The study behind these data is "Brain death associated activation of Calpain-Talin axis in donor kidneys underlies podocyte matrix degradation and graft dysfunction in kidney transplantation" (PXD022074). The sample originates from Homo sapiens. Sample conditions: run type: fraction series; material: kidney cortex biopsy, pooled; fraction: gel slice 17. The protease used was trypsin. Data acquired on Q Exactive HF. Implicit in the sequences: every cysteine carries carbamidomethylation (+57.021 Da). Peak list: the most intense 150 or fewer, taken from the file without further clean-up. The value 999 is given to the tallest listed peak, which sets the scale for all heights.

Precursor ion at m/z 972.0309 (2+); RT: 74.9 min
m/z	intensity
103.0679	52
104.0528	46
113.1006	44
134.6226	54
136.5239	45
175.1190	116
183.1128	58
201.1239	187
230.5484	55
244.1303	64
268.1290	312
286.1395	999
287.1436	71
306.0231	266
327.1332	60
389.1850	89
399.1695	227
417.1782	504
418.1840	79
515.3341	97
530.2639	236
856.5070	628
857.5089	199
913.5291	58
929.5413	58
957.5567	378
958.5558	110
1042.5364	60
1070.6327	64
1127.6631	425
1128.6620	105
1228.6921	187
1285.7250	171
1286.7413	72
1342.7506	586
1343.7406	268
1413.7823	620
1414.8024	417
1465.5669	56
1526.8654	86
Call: [+42.0106]-SVGMIAGGTGITPMLQVIR (prob. 0.80)
Ions assigned: {"175.1190": "y1 +R", "515.3341": "y4 +QVI", "856.5070": "y7 +PML", "957.5567": "y8 +T", "1070.6327": "y9 +I", "1127.6631": "y10 +G", "1228.6921": "y11 +T", "1285.7250": "y12 +G", "1342.7506": "y13 +G", "1413.7823": "y14 +A", "1526.8654": "y15 +I", "286.1395": "b3 +[+42.0106]-SVG", "417.1782": "b4 +M", "530.2639": "b5 +I", "268.1290": "b3-H2O", "399.1695": "b4-H2O", "201.1239": "a2", "389.1850": "a4", "104.0528": "immonium M", "287.1436": "b3 iso1", "418.1840": "b4 iso1", "857.5089": "y7 iso1", "958.5558": "y8 iso1", "1128.6620": "y10 iso1"}